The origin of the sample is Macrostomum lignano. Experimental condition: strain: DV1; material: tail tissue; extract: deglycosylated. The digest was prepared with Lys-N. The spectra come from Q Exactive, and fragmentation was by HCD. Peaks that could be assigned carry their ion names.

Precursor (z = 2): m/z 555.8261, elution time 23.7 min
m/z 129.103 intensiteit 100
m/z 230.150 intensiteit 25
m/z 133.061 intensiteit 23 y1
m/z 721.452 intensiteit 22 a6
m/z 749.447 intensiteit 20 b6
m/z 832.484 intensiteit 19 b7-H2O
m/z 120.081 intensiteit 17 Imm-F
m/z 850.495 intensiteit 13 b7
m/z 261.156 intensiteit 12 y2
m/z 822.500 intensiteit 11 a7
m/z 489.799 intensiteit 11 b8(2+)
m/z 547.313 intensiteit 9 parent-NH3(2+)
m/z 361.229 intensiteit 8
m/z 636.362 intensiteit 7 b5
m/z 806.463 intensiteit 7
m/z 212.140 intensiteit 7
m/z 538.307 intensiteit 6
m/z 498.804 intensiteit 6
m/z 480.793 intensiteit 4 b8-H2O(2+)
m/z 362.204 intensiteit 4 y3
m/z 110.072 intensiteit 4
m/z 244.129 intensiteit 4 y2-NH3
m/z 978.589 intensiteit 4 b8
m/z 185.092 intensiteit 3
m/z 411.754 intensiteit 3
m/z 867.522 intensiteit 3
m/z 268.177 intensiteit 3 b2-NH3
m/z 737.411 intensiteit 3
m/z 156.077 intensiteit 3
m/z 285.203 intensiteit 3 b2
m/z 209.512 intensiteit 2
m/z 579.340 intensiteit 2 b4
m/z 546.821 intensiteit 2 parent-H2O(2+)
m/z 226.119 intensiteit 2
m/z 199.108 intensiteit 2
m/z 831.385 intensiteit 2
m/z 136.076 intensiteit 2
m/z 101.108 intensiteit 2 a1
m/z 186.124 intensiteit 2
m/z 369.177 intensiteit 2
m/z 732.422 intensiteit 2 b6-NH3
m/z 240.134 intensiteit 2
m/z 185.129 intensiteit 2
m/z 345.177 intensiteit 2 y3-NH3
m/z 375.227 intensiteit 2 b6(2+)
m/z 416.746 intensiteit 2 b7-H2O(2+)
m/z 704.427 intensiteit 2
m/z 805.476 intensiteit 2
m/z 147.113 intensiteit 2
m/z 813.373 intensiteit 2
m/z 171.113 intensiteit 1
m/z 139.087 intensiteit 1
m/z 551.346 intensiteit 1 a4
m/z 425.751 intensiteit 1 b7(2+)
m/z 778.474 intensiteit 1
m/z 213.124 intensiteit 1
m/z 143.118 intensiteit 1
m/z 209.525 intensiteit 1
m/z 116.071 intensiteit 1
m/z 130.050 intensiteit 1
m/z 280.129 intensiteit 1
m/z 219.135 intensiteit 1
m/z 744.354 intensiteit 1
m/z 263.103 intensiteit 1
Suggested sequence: KRFFGITKN
Match confidence: 99%
Other candidates: none
Chemical formula: C52H83N15O12 | Calculated mass: 1109.6346 Da | Precursor mass error: +2.8 ppm | Cleavages seen: 6 of 8 | Protein match: WSC domain-containing protein (BOX15_Mlig005381g2, A0A267GZR8) | Protein positions: 15-23 | Species: Macrostomum lignano